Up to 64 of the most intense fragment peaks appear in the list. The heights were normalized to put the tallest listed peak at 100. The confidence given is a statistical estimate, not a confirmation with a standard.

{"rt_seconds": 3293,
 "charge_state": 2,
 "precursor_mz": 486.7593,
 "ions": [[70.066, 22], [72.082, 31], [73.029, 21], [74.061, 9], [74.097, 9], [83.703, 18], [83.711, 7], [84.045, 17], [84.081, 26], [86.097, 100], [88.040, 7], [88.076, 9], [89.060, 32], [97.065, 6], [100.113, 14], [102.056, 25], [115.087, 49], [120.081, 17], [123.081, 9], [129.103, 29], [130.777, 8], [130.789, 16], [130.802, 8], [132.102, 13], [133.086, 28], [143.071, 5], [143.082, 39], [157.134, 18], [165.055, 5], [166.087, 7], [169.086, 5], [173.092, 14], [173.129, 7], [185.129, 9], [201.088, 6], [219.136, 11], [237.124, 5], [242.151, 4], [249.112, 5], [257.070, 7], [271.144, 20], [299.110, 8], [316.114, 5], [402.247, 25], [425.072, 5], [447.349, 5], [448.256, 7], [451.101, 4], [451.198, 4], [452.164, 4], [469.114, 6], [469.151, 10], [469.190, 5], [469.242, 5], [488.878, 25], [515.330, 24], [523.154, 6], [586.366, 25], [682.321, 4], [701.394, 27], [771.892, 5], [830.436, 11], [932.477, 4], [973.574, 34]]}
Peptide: AAEDAIRNL, probability 0.99
PTMs: none; Error: +0.5 ppm
Marked peaks: 86.097 = imm L/I, 115.087 = a2, 143.082 = b2, 701.394 = y6, 402.247 = y3, 102.056 = imm E, 586.366 = y5, 515.330 = y4, 84.045 = imm E-H2O, 132.102 = y1, 830.436 = y7, 88.040 = imm D, 316.114 = int(AED)

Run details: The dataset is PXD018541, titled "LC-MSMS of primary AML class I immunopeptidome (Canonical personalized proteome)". The material is from Homo sapiens. Digestion protocol: none (no protease). Instrument = Q Exactive HF.